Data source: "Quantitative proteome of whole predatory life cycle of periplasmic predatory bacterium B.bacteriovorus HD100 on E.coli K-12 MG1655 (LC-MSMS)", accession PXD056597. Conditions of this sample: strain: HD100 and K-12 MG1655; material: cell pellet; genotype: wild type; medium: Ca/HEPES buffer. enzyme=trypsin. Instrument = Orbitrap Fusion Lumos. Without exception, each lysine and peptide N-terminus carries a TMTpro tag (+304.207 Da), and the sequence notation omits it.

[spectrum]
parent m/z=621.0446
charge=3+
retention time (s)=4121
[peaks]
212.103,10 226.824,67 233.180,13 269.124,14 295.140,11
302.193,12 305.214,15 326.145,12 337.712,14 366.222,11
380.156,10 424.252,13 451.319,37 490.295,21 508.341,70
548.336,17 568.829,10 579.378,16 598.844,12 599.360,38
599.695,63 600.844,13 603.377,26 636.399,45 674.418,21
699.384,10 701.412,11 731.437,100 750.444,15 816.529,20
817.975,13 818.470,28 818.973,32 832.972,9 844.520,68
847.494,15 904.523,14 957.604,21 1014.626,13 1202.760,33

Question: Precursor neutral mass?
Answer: 1860.112 Da, calculated as (m/z − 1.00728) × 3.

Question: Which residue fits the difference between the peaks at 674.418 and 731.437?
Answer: The gap equals 57.019 and corresponds to glycine (G), which has a residue mass of 57.021.

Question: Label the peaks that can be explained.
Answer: 731.437 b5, 508.341 y2, 844.520 b6, 636.399 y4, 451.319 y1, 603.377 b3, 957.604 b7, 674.418 b4, 490.295 b2, 816.529 a6, 579.378 y3, 750.444 y5, 847.494 y6, 305.214 cleaved tag, 904.523 y7, 269.124 internal-GPN, 1014.626 b8, 424.252 y6²⁺, 326.145 internal-GPNG, 212.103 internal-PN

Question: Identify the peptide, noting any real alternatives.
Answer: GQLAGLIGPNGAGK
Reliability: 0.99

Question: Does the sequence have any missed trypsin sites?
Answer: No missed sites.

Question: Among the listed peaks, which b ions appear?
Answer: b2, b3, b4, b5, b6, b7 and b8.